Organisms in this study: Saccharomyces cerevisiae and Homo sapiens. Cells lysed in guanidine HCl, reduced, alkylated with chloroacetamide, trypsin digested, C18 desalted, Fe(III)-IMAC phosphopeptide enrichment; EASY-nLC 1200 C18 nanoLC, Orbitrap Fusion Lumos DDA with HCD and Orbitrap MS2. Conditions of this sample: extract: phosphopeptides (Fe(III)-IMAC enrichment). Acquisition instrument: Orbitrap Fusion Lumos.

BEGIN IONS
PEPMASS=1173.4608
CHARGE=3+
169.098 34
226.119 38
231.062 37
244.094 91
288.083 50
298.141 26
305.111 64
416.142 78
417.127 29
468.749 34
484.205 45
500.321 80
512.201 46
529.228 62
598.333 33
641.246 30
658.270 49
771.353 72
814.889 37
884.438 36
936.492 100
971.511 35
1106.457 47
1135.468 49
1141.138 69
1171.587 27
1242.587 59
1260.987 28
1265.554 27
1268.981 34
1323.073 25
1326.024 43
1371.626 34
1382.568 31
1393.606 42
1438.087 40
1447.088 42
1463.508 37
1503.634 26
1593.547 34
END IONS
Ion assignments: no assignments
Plausible peptides: not identified
Precursor neutral mass: 3517.361 Da